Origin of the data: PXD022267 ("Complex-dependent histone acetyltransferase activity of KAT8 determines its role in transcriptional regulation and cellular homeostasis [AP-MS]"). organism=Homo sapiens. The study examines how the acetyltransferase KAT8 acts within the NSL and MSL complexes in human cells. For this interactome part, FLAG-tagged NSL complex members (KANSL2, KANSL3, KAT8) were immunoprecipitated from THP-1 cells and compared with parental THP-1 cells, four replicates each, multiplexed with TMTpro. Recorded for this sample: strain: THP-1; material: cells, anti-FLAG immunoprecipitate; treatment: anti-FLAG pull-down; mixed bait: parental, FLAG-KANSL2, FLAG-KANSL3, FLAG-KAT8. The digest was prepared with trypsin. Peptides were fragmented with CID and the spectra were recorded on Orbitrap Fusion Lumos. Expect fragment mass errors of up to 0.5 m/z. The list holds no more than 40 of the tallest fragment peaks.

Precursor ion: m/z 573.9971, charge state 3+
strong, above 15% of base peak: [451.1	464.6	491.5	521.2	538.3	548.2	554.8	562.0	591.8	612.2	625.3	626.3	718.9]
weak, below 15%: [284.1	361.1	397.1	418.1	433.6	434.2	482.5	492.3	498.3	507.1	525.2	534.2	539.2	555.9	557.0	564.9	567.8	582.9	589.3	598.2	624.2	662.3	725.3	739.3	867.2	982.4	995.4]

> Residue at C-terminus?
Lysine (K).

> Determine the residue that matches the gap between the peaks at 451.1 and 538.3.
The gap amounts to 87.2; the matching residue is serine (S) at residue mass 87.0.

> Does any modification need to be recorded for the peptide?
Yes, the peptide bears a TMTpro tag on the N-terminus and a TMTpro tag on K10.

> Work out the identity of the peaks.
451.1 [y1 +K(+304.21)] | 538.3 [y2 +S] | 625.3 [y3 +S] | 739.3 [b4] | 982.4 [b6 +QD] | 418.1 [y5-18^2] | 491.5 [y6^2 or b6^2] | 521.2 [b2-18 or y2-17] | 548.2 [b7^2 or y7^2] | 582.9 [b8-18^2 or y8-17^2] | 591.8 [b8^2 or y8^2]

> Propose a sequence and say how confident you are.
(+304.21)-SFSLQDISSK(+304.21) (0.99)

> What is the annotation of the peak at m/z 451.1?
mz=451.1; ion=y1; description=the last residue (K), charge 1+

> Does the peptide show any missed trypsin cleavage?
Missed cleavages: none.